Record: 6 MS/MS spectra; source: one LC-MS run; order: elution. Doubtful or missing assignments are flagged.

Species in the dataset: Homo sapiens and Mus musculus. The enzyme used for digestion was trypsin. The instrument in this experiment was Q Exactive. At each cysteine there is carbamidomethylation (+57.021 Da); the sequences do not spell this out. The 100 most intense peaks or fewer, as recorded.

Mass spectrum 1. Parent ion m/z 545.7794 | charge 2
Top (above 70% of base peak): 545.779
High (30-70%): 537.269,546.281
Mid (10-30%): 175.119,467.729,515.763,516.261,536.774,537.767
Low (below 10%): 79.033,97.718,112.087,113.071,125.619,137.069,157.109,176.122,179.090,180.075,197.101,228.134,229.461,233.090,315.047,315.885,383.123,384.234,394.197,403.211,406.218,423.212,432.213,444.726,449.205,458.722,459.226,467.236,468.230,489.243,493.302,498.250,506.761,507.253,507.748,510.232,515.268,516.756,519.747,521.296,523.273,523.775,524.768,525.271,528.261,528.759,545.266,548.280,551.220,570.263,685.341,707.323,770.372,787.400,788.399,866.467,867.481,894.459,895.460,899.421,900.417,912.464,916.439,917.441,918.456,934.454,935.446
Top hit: unassigned

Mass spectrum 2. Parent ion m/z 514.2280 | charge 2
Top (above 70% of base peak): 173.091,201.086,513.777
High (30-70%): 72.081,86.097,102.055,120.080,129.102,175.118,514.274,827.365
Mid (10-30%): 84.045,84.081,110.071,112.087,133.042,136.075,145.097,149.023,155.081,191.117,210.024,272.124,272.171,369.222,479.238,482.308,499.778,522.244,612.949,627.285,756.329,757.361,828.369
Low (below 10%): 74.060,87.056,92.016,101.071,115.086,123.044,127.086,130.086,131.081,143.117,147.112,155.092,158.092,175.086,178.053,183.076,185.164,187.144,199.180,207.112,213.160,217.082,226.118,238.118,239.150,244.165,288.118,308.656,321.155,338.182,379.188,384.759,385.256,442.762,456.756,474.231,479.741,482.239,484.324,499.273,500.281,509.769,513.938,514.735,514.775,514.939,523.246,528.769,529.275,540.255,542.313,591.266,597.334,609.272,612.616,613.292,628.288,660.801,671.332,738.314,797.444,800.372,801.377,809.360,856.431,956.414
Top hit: AEAESW[Oxidation]YR (confidence 90%)
Identified fragments: 84.045 = E-H2O immonium; 102.055 = E immonium; 112.087 = R-NH3 immonium; 136.075 = Y immonium; 158.092 = y1-NH3; 173.091 = a2; 175.118 = y1; 183.076 = b2-H2O; 201.086 = b2; 272.124 = b3; 288.118 = internal-AES; 321.155 = y2-NH3; 338.182 = y2; 522.244 = y3-H2O; 523.246 = y3-H2O iso1; 540.255 = y3; 609.272 = y4-H2O; 627.285 = y4; 628.288 = y4 iso1; 738.314 = y5-H2O; 756.329 = y5; 809.360 = y6-H2O; 827.365 = y6; 828.369 = y6 iso1; 956.414 = y7

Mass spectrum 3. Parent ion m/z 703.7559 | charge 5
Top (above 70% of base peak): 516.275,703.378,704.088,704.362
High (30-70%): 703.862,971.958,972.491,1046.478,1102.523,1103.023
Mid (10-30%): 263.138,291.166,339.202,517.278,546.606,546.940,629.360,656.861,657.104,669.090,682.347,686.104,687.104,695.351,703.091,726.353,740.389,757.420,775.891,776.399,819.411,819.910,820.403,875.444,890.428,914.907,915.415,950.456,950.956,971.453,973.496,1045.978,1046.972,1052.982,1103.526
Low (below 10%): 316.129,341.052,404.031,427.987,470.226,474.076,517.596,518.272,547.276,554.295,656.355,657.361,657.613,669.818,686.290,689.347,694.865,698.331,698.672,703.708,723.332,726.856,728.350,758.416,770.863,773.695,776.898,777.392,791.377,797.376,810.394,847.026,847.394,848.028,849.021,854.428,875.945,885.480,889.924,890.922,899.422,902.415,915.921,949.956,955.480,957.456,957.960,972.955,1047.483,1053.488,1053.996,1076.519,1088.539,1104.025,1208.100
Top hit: VYYSYSQISHKHNVPDDGLPLQSQQLPQSGK as its M+1 isotope (confidence 90%)
Identified fragments: 263.138 = b2; 291.166 = y3; 339.202 = internal-PLQ; 516.275 = y5; 517.278 = y5 iso1; 554.295 = internal-PLQSQ; 629.360 = y6; 682.347 = internal-PLQSQQ; 740.389 = y7-NH3; 757.420 = y7; 885.480 = y8; 955.480 = y9-NH3; 1045.978 = b18++; 1046.478 = b18++ iso1; 1046.972 = b18++ iso2; 1102.523 = b19++; 1103.023 = b19++ iso1; 1103.526 = b19++ iso2; 1104.025 = b19++ iso3

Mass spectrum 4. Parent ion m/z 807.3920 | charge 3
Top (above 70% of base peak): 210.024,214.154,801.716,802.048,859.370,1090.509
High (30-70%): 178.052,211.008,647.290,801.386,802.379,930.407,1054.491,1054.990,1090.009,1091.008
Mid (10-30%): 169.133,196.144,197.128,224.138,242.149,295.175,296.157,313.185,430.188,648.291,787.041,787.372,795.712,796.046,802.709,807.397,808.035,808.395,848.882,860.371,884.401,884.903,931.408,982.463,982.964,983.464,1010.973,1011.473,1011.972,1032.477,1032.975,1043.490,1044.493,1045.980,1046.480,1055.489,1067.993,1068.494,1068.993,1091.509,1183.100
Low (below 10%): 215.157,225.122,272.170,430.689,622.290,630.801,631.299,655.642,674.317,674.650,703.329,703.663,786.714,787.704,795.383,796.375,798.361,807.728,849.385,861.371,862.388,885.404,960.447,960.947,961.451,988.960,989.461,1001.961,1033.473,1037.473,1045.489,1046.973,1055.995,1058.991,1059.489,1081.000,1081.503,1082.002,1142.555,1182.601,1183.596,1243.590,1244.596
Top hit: unknown

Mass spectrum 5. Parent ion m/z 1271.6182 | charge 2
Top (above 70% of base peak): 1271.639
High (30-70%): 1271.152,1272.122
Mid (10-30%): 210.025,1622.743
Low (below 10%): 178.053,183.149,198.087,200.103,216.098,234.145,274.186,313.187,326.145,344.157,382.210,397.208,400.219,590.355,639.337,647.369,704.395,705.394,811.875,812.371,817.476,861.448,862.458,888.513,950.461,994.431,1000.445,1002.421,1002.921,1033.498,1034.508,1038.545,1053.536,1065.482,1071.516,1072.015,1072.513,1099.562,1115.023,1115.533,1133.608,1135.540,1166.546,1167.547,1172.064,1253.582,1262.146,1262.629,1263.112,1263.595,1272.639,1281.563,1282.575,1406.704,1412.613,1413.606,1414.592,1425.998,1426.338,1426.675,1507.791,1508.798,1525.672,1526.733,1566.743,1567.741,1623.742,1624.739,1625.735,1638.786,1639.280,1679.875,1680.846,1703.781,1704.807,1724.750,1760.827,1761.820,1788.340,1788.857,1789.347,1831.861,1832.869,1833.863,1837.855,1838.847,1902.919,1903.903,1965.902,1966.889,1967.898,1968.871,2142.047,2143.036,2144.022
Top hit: AQLSPAAAAGHCSWNMALGGGTATLK as its M+1 isotope (confidence 99%)
Identified fragments: 198.087 = internal-GGT-H2O; 200.103 = b2; 216.098 = internal-GGT; 313.187 = b3; 382.210 = b4-H2O; 400.219 = b4; 590.355 = y6; 639.337 = b7; 647.369 = y7; 704.395 = y8; 705.394 = y8 iso1; 817.476 = y9; 888.513 = y10; 1071.516 = y22++; 1072.015 = y22++ iso1; 1072.513 = y22++ iso2; 1115.023 = y23++; 1115.533 = y23++ iso1; 1133.608 = y12; 1135.540 = b12; 1262.629 = p-NH3++; 1406.704 = y14; 1566.743 = y15; 1567.741 = y15 iso1; 1703.781 = y16; 1724.750 = b17; 1760.827 = y17; 1761.820 = y17 iso1; 1831.861 = y18; 1832.869 = y18 iso1; 1833.863 = y18 iso2; 1837.855 = b18; 1838.847 = b18 iso1; 1902.919 = y19; 2142.047 = y22; 2143.036 = y22 iso1; 2144.022 = y22 iso2

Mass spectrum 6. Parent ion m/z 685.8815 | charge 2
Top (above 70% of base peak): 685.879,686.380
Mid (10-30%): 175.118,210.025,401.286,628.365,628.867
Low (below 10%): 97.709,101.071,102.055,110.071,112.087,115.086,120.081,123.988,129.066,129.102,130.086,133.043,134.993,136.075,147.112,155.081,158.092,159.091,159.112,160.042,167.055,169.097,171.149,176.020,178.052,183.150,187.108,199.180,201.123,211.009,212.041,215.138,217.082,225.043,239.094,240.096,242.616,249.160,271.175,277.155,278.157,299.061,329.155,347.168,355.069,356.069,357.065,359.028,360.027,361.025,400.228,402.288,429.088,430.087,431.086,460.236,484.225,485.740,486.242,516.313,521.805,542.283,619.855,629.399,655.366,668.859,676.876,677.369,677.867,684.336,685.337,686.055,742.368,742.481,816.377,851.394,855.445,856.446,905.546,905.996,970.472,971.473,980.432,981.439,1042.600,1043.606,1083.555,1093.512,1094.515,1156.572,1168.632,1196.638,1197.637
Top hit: DGRHYILDLLR (confidence 99%)
Identified fragments: 110.071 = H immonium; 112.087 = R-NH3 immonium; 136.075 = Y immonium; 158.092 = y1-NH3; 175.118 = y1; 249.160 = internal-YI-CO; 271.175 = y2-NH3; 277.155 = internal-YI; 329.155 = b3; 401.286 = y3; 402.288 = y3 iso1; 485.740 = b8++; 486.242 = b8++ iso1; 516.313 = y4; 521.805 = y8++; 542.283 = b9++; 619.855 = y10-NH3++; 628.365 = y10++; 628.867 = y10++ iso1; 629.399 = y5; 676.876 = p-H2O++; 677.369 = p-NH3++; 677.867 = p-NH3++ iso1; 685.879 = p++; 686.380 = p++ iso1; 742.368 = b6; 742.481 = y6; 855.445 = b7; 856.446 = b7 iso1; 905.546 = y7; 970.472 = b8; 971.473 = b8 iso1; 1042.600 = y8; 1043.606 = y8 iso1; 1083.555 = b9; 1196.638 = b10; 1197.637 = b10 iso1